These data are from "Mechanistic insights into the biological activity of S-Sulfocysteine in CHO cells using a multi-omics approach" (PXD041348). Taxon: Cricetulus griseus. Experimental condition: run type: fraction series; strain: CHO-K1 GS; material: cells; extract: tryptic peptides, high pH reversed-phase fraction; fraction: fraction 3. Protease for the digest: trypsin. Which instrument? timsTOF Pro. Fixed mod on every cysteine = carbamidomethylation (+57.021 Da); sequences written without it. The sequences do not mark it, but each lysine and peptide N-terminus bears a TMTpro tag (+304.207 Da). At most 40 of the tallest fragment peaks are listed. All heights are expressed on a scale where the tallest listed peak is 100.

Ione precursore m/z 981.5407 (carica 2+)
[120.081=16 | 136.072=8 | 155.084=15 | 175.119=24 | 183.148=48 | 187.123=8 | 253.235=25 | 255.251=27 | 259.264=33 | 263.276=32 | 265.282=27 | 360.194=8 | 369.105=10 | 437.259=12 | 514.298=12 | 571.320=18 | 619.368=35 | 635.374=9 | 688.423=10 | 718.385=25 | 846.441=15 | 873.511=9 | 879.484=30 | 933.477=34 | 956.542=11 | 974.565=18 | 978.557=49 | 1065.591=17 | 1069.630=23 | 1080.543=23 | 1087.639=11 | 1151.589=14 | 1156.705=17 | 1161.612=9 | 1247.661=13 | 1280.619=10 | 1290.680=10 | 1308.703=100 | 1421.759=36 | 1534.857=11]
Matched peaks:
y3 +PIM	360.194
b4	688.423
b6 +NA	873.511
b7 +T	974.565
b8 +L	1087.639
b9 +C	1247.661
b7-H2O	956.542
b8-H2O	1069.630
ID: QALANATLCIIEPIM
How sure: 0.85
Formula: C80[13C]7H149N19[15N]2O25S2
Precursor mass error: +0.9 ppm
Cleavages seen: 6 of 14
Source protein: Elongation factor G, mitochondrial (Gfm1, G3I518)
Taxon: Cricetulus griseus
Observed mass: 1961.067 Da
Specificity: one end was not made by the enzyme